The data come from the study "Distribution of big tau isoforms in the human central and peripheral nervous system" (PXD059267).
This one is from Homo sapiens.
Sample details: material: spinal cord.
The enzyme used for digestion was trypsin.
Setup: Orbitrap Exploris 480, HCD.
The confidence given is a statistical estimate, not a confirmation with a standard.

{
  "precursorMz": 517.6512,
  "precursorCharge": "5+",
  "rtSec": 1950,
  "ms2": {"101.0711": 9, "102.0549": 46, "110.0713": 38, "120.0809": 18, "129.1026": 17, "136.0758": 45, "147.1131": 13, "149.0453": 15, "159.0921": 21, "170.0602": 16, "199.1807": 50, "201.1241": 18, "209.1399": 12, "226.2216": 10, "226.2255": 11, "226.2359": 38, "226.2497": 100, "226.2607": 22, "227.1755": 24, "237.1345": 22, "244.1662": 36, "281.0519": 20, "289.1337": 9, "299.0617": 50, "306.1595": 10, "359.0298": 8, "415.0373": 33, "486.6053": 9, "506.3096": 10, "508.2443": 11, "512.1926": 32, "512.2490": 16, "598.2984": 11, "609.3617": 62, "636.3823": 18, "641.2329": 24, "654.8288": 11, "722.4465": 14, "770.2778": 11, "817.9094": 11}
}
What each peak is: imm E = 102.05; imm H = 110.07; y1-H2O = 129.10; imm Y = 136.08; y1 = 147.11; a2 = 209.14; b2 = 237.13; y2 = 244.17; y13 3+ = 486.61; b4 = 512.19; y6 = 636.38; b5 = 641.23; b6 = 770.28
First choice: HVC(+57.02)DEEEVEGHHTIYIGVHVPK, 90%
Modifications: carbamidomethylation on C3 | Molecular formula: C113H170N32O36S | Mass error: +0.8 ppm | Cleavages seen: 8 of 21 | Protein: Electrogenic sodium bicarbonate cotransporter 1 (SLC4A4, Q9Y6R1) | Protein's organism: Homo sapiens